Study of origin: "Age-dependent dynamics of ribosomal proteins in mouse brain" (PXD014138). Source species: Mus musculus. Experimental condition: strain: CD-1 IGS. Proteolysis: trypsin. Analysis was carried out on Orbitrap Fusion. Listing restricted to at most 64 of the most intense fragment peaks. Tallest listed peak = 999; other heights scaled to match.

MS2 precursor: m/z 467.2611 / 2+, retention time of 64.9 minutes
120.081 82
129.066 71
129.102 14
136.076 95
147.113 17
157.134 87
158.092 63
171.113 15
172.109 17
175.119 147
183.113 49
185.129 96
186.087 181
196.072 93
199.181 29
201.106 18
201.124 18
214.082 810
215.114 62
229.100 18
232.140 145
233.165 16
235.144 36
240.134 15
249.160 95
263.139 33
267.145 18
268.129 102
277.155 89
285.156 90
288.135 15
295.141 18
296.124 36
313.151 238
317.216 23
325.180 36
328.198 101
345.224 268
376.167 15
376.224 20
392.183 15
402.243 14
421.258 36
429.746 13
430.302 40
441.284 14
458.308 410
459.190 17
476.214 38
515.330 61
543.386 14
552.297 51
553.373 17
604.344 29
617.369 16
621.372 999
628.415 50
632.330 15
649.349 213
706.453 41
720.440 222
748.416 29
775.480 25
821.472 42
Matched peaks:
ion	m/z
y1 +R	175.119
y2 +G	232.140
y3 +L	345.224
y4 +I	458.308
y5 +Y	621.372
y6 +V	720.440
b2 +[+27.9949]-GQ	214.082
b3 +V	313.151
b4 +Y	476.214
y1-NH3	158.092
y2-NH3	215.114
y3-NH3	328.198
y4-NH3	441.284
y5-NH3	604.344
b2-H2O	196.072
b3-H2O	295.141
b3-NH3	296.124
b4-NH3	459.190
a2	186.087
a3	285.156
internal LG	171.113
internal VY-CO	235.144
internal YI-CO	249.160
internal VY	263.139
internal YI	277.155
internal VYI	376.224
imm(Y)	136.076
Interpretation: [+27.9949]-GQVYILGR
Confidence: 0.85
Other possibilities: none
Mods: formylation on the N-terminus
Molecular formula: C42H68N12O12
Monoisotopic mass: 932.5080 Da
Precursor mass error: -0.3 ppm
Intensity explained: 75%
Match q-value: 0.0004
Protein: Argininosuccinate synthase (Ass1, P16460)
Neutral mass: 932.508 Da
Order not fixed by the main ion series: G1-Q2